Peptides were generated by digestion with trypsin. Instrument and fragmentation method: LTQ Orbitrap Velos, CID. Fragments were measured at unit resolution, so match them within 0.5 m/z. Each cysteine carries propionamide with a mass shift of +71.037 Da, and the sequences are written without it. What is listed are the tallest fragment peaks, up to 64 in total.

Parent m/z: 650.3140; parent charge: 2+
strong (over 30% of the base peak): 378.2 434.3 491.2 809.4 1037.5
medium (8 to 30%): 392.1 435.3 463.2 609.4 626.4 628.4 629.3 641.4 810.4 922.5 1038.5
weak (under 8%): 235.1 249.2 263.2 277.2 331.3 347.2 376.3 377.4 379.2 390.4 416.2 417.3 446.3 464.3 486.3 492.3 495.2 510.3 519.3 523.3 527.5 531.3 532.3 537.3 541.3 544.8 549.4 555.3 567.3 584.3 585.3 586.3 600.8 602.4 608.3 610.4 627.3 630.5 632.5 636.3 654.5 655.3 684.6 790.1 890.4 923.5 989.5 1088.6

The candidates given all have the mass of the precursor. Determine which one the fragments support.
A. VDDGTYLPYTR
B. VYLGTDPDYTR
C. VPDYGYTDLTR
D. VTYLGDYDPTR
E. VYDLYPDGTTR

Answer: E, VYDLYPDGTTR. Matched ions (b and y): 1 for A, 6 for B, 3 for C, 1 for D and 12 for E.

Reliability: 99%
Ions assigned: {"235.1": "a2", "263.2": "b2", "378.2": "b3", "379.2": "b3 M+1", "416.2": "y4-H2O", "434.3": "y4", "435.3": "y4 M+1", "463.2": "a4", "491.2": "b4", "492.3": "b4 M+1", "519.3": "y9 2+", "531.3": "y5-H2O", "600.8": "y10 2+", "626.4": "a5", "628.4": "y6-H2O", "636.3": "b5-H2O", "641.4": "precursor-H2O 2+", "654.5": "b5", "809.4": "y7", "810.4": "y7 M+1", "922.5": "y8", "1037.5": "y9", "1038.5": "y9 M+1"}